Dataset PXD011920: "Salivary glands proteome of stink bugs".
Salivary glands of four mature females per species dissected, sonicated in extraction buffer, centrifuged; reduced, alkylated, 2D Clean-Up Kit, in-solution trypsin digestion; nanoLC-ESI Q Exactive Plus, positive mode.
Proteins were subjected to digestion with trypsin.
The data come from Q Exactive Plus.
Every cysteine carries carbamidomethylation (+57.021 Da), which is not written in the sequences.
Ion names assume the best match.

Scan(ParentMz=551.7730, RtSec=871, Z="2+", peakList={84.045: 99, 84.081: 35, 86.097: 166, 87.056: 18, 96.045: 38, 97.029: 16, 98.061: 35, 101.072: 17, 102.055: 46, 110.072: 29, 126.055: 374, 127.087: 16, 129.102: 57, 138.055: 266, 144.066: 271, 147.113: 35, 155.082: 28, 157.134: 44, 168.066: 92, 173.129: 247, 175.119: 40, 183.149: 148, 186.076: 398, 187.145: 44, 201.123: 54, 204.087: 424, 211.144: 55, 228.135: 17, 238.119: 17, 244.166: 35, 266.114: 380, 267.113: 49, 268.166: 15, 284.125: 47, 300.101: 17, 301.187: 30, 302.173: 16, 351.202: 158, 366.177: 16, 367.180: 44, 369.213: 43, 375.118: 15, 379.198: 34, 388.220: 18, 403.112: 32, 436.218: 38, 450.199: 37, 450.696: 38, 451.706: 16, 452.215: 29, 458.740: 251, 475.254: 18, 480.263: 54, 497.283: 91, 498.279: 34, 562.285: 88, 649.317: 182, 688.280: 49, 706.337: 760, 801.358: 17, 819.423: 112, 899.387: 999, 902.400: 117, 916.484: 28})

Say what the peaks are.
706.337: y8, 266.114: b3-H2O, 458.740: y10++, 649.317: y7, 86.097: imm. L/I, 819.423: y9, 84.045: imm. E-H2O, 562.285: y6, 129.102: y1-H2O, 284.125: b3, 102.055: a1, 436.218: b5-H2O, 147.113: y1, 244.166: y2, 84.081: imm. K-NH3, 379.198: b4-H2O, 301.187: y3, 916.484: y10, 475.254: y5, 388.220: y4, 268.166: int. GPL

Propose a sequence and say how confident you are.
EGPLGSSSSGPK (almost certain, 99%)

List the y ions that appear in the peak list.
y1, y2, y3, y4, y5, y6, y7, y8, y9 and y10.